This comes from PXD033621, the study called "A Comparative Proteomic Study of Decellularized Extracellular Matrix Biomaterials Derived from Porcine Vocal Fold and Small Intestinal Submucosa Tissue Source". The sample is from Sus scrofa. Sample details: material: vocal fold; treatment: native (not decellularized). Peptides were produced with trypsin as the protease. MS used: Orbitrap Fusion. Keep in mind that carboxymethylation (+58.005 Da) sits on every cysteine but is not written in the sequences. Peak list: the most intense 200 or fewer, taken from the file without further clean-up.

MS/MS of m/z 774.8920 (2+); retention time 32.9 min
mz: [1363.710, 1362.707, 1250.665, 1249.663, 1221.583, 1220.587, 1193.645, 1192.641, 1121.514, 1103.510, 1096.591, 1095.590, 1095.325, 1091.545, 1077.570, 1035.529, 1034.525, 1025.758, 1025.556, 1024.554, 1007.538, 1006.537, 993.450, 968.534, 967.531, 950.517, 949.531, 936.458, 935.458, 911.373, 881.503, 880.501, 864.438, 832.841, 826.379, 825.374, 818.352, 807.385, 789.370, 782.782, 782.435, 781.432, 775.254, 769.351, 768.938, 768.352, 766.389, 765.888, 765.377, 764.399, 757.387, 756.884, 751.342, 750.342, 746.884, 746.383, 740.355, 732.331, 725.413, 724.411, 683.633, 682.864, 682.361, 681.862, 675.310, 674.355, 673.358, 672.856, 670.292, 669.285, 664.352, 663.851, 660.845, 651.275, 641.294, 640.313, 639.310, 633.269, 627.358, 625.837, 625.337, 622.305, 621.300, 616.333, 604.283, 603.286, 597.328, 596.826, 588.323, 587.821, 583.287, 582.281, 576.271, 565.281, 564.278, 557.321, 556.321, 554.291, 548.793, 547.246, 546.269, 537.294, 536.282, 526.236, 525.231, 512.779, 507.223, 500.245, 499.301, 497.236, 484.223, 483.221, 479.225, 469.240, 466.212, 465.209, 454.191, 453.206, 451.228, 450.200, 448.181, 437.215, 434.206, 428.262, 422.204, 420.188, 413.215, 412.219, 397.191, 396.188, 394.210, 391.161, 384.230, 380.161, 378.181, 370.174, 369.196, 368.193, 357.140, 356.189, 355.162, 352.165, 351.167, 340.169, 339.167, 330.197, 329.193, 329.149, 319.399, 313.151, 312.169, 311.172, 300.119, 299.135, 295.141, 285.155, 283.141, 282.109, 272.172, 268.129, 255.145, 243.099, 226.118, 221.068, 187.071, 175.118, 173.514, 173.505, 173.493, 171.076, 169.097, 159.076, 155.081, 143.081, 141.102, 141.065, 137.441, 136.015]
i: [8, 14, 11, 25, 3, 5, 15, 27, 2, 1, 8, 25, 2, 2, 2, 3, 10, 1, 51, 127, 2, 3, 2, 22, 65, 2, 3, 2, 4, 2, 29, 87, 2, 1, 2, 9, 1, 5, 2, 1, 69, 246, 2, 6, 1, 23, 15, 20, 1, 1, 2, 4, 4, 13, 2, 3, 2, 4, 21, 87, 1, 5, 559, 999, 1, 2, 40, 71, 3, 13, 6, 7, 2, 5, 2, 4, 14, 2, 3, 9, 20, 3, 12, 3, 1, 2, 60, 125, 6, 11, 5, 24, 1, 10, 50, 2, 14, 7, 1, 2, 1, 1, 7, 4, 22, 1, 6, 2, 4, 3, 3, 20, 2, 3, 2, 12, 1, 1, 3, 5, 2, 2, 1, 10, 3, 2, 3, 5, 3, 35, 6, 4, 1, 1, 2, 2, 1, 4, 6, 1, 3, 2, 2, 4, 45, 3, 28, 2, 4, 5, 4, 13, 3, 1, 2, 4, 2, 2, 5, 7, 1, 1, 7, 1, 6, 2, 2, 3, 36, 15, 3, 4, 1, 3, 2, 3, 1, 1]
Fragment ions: y1 +R = 175.118, y2 +P = 272.172, y3 +G = 329.193, y4 +V = 428.262, y5 +A = 499.301, y6 +G = 556.321, y7 +A = 627.358, y8 +P = 724.411, y9 +G = 781.432, y10 +V = 880.501, y11 +S = 967.531, y12 +G = 1024.554, y12(2+) = 512.779, y13 +A = 1095.590, y14 +P = 1192.641, y14(2+) = 596.826, y15 +G = 1249.663, y15(2+) = 625.337, y16 +P[Oxidation] = 1362.707, y16(2+) = 681.862, y17(2+) +E = 746.383, b2 +GE = 187.071, b3 +P[Oxidation] = 300.119, b4 +G = 357.140, b5 +P = 454.191, b6 +A = 525.231, b8 +GS = 669.285, b9 +V = 768.352, b10 +G = 825.374, b14 = 1121.514, b15 +V = 1220.587, y2-17 = 255.145, y3-17 = 312.169, y9-17 = 764.399, y12-18 = 1006.537, y14-18(2+) = 587.821, y15-18(2+) = 616.333, y16-18(2+) = 672.856, b3-18 = 282.109, b6-18 = 507.223, b8-18 = 651.275, b9-18 = 750.342, b14-18 = 1103.510, a2 = 159.076, a6 = 497.236, a8 = 641.294, a9 = 740.355, precursor-18(2+) = 765.888, int. PA-28 = 141.102, int. P[Oxidation]G-28 = 143.081, int. GP = 155.081, int. PA = 169.097, int. P[Oxidation]G = 171.076, int. GPA = 226.118, int. EP[Oxidation] = 243.099, int. P[Oxidation]GP = 268.129, int. GPAG = 283.141, int. GAVG = 285.155, int. PAGS = 313.151, int. P[Oxidation]GPA = 339.167, int. P[Oxidation]GPAG = 396.188, int. PAGSV = 412.219, int. PAGSVG = 469.240, int. P[Oxidation]GPAGS = 483.221, y3 iso1 = 330.197, int. P[Oxidation]GPA iso1 = 340.169, int. P[Oxidation]GPAG iso1 = 397.191, int. P[Oxidation]GPAGS iso1 = 484.223, b6 iso1 = 526.236, y6 iso1 = 557.321, y14-18(2+) iso1 = 588.323, y14(2+) iso1 = 597.328, y15(2+) iso1 = 625.837, b8 iso1 = 670.292, y16-18(2+) iso1 = 673.358, y16(2+) iso1 = 682.361, y16(2+) iso2 = 682.864, y8 iso1 = 725.413, y17(2+) iso1 = 746.884, b9-18 iso1 = 751.342, precursor-18(2+) iso1 = 766.389, b9 iso1 = 769.351, y9 iso1 = 782.435, b10 iso1 = 826.379, y10 iso1 = 881.503, y11 iso1 = 968.534, y12-18 iso1 = 1007.538, y12 iso1 = 1025.556, y13 iso1 = 1096.591, y14 iso1 = 1193.645, b15 iso1 = 1221.583, y15 iso1 = 1250.665, y16 iso1 = 1363.710
Top candidate: GEP[Oxidation]GPAGSVGPAGAVGPR
Est. probability: 0.90
Modifications: oxidation on P3
Calculated mass: 1547.7692 Da
Bond coverage: 17 of 17
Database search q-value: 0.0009
Protein's organism: Sus scrofa
Stretches of unproven order: none